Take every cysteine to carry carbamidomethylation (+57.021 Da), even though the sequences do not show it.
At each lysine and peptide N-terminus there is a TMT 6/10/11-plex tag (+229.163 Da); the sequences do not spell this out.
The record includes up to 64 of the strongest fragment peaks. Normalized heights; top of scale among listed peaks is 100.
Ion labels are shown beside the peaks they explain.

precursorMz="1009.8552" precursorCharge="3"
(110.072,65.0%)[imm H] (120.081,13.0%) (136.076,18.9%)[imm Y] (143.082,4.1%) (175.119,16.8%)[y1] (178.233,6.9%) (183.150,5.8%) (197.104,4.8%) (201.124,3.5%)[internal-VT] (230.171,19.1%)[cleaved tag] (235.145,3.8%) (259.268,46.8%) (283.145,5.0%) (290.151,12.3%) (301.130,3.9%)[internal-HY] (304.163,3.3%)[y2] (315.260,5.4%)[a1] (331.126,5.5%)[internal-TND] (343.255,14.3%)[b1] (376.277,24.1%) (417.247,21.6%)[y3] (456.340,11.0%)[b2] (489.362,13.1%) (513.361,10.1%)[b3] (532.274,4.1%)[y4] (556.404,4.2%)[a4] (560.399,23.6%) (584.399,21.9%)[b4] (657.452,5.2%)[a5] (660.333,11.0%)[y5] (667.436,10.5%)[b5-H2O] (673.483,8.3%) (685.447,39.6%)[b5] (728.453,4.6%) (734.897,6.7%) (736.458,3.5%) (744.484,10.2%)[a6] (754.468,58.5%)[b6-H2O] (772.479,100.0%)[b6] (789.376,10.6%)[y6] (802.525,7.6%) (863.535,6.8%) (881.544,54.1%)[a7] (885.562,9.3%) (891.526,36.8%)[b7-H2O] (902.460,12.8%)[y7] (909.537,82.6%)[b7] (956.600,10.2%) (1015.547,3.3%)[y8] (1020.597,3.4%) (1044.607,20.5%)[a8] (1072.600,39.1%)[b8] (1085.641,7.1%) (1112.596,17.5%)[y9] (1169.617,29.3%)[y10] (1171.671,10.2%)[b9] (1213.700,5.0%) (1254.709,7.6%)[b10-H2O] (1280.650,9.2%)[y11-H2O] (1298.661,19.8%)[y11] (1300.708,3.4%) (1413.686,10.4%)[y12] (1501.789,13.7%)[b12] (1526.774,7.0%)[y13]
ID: LIGATSHYVTNDLDEGPIIEQDIER
Assignment confidence: near certain
Other possibilities: -
Mods: only the fixed ones
Elemental formula: C129[13C]4H212N33[15N]O46
Calculated monoisotopic mass: 3026.5399 Da
Intensity explained: 78%
Backbone bonds with an ion: 22 of 24
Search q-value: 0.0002
Source protein: Formyltetrahydrofolate deformylase (purU, O34990)
Protein positions: 231-255
Organism: Bacillus subtilis
Precursor neutral mass: 3026.544 Da

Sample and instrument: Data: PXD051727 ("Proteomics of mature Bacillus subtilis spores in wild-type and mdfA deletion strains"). Organism(s): Bacillus subtilis PY79. Experimental condition: strain: PY79; material: mature spores; extract: high pH reversed-phase peptide fraction; fraction: 2. The sample was digested using trypsin. The instrument used was Orbitrap Fusion.